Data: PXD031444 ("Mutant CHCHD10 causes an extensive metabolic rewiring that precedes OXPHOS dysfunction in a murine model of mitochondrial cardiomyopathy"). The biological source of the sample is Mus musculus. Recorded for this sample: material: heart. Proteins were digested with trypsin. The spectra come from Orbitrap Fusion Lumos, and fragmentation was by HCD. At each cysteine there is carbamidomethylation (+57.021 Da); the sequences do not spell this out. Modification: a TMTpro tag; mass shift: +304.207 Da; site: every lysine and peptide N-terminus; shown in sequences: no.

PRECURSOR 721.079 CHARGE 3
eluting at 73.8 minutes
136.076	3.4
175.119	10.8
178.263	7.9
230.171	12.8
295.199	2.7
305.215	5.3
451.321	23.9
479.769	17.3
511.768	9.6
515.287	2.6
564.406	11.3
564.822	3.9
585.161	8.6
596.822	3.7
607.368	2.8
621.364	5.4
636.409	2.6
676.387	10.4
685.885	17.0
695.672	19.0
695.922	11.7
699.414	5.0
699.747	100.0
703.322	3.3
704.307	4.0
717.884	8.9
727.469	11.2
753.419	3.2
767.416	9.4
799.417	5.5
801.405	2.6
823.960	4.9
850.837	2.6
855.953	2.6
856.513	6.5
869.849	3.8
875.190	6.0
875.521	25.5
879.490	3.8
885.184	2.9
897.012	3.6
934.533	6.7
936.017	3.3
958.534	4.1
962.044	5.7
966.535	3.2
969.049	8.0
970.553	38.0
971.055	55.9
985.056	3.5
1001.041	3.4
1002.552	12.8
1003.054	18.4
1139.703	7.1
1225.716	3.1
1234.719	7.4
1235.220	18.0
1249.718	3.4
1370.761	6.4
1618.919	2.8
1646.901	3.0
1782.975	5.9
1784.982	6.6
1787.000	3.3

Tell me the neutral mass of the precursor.
2160.215 Da, obtained as 3 × (m/z − 1.00728).

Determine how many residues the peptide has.
Peptide length = 13 residues.

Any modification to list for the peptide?
Yes, it is modified: oxidation on M2.

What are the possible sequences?
GM(+15.99)LREDAVLEYLK (0.99)

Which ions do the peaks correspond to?
451.321: y1 +K
564.406: y2 +L
727.469: y3 +Y
856.513: y4 +E
1139.703: y7 +AVL
511.768: b6 2+
596.822: b8 2+ +AV
717.884: b10 2+ +LE
799.417: b11 2+ +Y
855.953: b12 2+ +L
1782.975: y12-NH3
958.534: b6-CH4SO
1370.761: b10-CH4SO
1646.901: b12-CH4SO
699.747: precursor-CH4SO 3+
136.076: imm(Y)
305.215: tag ion

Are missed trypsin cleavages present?
Yes, 1: after R4.